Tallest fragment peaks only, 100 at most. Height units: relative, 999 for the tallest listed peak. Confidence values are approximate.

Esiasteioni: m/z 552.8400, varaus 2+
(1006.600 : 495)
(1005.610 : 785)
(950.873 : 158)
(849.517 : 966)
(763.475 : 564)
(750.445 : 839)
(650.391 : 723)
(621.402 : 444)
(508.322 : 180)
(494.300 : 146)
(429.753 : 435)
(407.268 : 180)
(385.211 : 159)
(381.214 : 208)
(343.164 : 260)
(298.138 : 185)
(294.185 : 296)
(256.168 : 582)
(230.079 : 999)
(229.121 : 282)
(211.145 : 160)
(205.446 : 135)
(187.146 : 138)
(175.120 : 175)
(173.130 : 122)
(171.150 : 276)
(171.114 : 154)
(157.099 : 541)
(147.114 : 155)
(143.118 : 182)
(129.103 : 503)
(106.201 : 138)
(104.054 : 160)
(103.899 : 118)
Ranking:
1. VGVVELTIFK: 99%
Mods: none
Precursor mass error: +5.8 ppm
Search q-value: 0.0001
From protein: IMP cyclohydrolase (C3Y92_18775, A0A4P6I548)
Observed mass: 1103.665 Da
Fragment ions: 129.10 a2 | 147.11 y1 | 157.10 b2 | 229.12 int(VE) | 256.17 b3 | 294.19 y2 | 385.21 int(GVVE) | 407.27 y3 | 494.30 y9-H2O 2+ | 508.32 y4 | 621.40 y5 | 750.45 y6 | 849.52 y7 | 1005.61 y9
Likely co-fragmented peptide: DNILGVLYAK (2+), giving 230.08 b2 | 343.16 b3 | 381.21 y3 | 650.39 y6 | 763.48 y7

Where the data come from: The sample: material: cells; genotype: wild type; treatment: electron donor: methanol; dose: 20 mM; medium: sulfate basal medium with cobalt and vitamin B12; time: mid-exponential phase. Protease used: trypsin. Run on Orbitrap Exploris 480, fragmented with HCD.